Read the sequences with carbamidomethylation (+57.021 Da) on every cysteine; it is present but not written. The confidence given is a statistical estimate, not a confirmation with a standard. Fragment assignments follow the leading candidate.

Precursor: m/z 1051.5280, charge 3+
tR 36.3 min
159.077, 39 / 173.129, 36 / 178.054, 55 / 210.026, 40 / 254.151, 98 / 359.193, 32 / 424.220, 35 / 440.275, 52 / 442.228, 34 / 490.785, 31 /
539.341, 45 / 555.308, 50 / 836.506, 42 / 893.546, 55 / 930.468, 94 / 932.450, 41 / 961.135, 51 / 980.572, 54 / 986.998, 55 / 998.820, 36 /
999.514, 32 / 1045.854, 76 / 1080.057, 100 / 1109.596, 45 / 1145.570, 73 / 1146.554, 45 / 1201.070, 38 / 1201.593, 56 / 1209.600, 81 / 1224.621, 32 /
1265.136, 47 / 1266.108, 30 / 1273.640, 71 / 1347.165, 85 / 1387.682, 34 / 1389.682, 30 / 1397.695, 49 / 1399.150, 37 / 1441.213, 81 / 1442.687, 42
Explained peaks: y3 440.275, y4 539.341, y7 836.506, y8 893.546, y9 980.572, y9(2+) 490.785, y10 1109.596, y10(2+) 555.308, y11 1224.621, y12 1387.682, y16(2+) 930.468, y17(2+) 986.998, y18(2+) 1080.057, y19(2+) 1145.570, y20(2+) 1209.600, y21(2+) 1273.640, y22(2+) 1347.165, y23(2+) 1397.695, y24(2+) 1441.213, y24(3+) 961.135, b2 159.077, b4 359.193, y20-NH3(2+) 1201.070, y21-NH3(2+) 1265.136, b3-H2O 254.151, b5-H2O 442.228, precursor-NH3(3+) 1045.854
Best candidate: ASLSTFQQMWISKQEYDESGPSIVHRK
Probability correct: 99%
Explained intensity: 75% | Cleavages seen: 18 of 26 | Neutral mass: 3151.562 Da | Stretches of unproven order: A1-S2, S12-E15, P21-I23, H25-K27

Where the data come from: Sampled organism(s): Homo sapiens. Recorded for this sample: strain: HUVEC; material: endothelial cell lysate immunoprecipitate; treatment: VEGF; time: 60 min; method: nanoLC-MS/MS Q Exactive, label-free DDA. Acquired with HCD fragmentation.